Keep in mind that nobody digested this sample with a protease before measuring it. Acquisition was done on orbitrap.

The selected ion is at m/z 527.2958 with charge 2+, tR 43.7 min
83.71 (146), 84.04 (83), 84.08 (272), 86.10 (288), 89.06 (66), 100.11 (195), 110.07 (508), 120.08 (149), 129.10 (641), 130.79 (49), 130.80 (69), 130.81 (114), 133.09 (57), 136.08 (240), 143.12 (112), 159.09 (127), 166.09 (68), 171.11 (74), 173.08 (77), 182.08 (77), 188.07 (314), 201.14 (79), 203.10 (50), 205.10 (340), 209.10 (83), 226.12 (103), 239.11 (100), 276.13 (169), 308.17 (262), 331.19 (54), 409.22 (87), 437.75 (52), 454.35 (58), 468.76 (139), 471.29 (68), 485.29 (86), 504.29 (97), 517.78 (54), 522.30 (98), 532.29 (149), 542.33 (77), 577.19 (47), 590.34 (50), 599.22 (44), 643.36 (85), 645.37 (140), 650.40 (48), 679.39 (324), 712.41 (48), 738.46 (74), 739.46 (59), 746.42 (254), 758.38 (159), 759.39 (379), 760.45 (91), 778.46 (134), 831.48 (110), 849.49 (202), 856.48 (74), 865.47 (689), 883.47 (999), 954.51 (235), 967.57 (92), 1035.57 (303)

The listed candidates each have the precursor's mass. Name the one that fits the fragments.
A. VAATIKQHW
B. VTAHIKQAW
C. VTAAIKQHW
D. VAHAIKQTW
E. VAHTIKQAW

E
Matched b and y ions per candidate: 5 for A, 10 for B, 3 for C, 7 for D and 14 for E.

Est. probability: 0.99
Fragment assignments: 84.04 -> imm Q-NH3; 84.08 -> imm K-NH3; 86.10 -> imm L/I; 110.07 -> imm H; 143.12 -> a(2); 159.09 -> imm W; 171.11 -> b(2); 205.10 -> y(1); 209.10 -> internal-AH; 239.11 -> internal-HT; 276.13 -> y(2); 308.17 -> b(3); 409.22 -> b(4); 468.76 -> y(8)-H2O(2+); 471.29 -> internal-TIKQ; 504.29 -> b(5)-H2O; 522.30 -> b(5); 532.29 -> y(4); 645.37 -> y(5); 650.40 -> b(6); 746.42 -> y(6); 760.45 -> b(7)-H2O; 778.46 -> b(7); 831.48 -> b(8)-H2O; 849.49 -> b(8); 865.47 -> y(7)-H2O; 883.47 -> y(7); 954.51 -> y(8)